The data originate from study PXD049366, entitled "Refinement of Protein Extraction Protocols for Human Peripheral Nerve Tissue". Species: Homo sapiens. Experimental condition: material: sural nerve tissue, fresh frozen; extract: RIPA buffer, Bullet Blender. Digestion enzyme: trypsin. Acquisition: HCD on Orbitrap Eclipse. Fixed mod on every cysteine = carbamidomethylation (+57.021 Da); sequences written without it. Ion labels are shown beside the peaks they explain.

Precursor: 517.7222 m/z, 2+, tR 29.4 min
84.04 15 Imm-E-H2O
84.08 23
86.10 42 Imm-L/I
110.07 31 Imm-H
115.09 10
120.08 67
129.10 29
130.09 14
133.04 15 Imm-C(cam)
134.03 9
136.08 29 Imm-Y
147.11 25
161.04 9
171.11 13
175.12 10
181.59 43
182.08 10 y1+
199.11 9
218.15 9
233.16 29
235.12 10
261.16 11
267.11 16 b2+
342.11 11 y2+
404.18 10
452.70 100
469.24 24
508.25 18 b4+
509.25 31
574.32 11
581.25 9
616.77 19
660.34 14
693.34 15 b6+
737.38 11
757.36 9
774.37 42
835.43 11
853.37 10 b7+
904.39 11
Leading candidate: HELQANCY
Confidence: 60%